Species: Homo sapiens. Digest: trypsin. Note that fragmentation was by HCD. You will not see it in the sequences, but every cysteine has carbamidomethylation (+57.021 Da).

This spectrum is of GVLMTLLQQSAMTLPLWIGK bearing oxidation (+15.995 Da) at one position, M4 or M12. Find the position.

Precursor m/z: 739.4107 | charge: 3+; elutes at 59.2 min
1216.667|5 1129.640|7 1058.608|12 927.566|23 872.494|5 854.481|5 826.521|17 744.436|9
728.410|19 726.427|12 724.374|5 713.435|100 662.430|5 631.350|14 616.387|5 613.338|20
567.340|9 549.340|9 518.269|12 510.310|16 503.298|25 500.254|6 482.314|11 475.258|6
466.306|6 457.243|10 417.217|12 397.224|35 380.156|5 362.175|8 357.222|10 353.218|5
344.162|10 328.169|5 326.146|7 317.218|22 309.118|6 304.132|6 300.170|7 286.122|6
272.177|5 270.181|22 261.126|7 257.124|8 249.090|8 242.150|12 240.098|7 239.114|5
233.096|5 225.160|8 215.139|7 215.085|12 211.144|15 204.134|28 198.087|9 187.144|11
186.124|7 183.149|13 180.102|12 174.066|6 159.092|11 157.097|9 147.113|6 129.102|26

Ion(s) b5 at 518.269, b6 at 631.350 and y9 at 1058.608: match for M4, no match for M12. The site turns out to be M4: GVLM(ox)TLLQQSAMTLPLWIGK.

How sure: firm
Peak labels:
129.102 → a2
147.113 → y1
157.097 → b2
159.092 → immonium W
183.149 → internal LP-CO
186.124 → y2-H2O
187.144 → internal TL-CO
204.134 → y2
211.144 → internal LP
215.085 → internal MT-H2O
215.139 → internal TL
233.096 → internal MT
242.150 → internal LQ
249.090 → internal M(ox)T
257.124 → internal QQ
261.126 → internal LM(ox)
270.181 → b3
272.177 → internal LW-CO
286.122 → internal AMT-H2O
300.170 → internal LW
304.132 → internal AMT
317.218 → y3
344.162 → internal LM(ox)T-H2O
353.218 → b4-CH4SO
357.222 → y6++
362.175 → internal LM(ox)T
397.224 → internal PLW
417.217 → b4
457.243 → internal LQQS
475.258 → internal LM(ox)TL
500.254 → b5-H2O
503.298 → y4
510.310 → internal LPLW
518.269 → b5
613.338 → b6-H2O
616.387 → y5
631.350 → b6
713.435 → y6
726.427 → b7-H2O
744.436 → b7
826.521 → y7
854.481 → b8-H2O
872.494 → b8
927.566 → y8
1058.608 → y9
1129.640 → y10
1216.667 → y11